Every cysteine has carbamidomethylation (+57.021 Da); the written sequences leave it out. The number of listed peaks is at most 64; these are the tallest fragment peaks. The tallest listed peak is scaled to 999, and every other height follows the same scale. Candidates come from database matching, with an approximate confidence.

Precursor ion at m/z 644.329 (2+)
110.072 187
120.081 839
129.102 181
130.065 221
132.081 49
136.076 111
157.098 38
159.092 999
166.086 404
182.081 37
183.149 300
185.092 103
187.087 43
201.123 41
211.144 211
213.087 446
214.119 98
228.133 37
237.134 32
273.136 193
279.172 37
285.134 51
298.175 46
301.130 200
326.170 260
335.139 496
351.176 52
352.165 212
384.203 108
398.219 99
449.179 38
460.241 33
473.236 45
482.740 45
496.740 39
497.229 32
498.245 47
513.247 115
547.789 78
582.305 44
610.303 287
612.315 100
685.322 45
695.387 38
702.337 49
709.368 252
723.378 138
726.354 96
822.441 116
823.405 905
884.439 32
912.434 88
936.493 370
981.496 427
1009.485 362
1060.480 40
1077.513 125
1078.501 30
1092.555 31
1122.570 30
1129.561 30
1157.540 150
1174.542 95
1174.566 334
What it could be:
1. LPDIFHVNWF: 99%
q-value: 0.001
Protein match: phosphoenolpyruvate carboxykinase (GTP) (NEMVEDRAFT_v1g103590, A7S418)
Location: 507-516
Annotation:
imm(H) 110.072
imm(F) 120.081
imm(W) 159.092
y1 166.086
a2 183.149
internal PD-28 185.092
b2 211.144
internal PD 213.087
internal VN 214.119
internal HV 237.134
internal NW-28 273.136
internal FH 285.134
a3 298.175
internal NW 301.130
b3 326.170
internal HVN 351.176
y2 352.165
internal FHV 384.203
internal IFH 398.219
y3-17 449.179
b8-17^2 460.241
y7-17^2 473.236
internal FHVN 498.245
internal DIFH 513.247
a6 695.387
y5 702.337
internal PDIFHV 709.368
b6 723.378
b8 936.493
y8-17 1060.480
y8 1077.513
b9 1122.570
y9-17 1157.540
y9 1174.566

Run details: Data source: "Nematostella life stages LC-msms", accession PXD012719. The sample comes from Nematostella vectensis. Digestion: trypsin. Analysis was carried out on Q Exactive. Where isotope peaks gave a fragment's charge, it was converted to its singly charged m/z.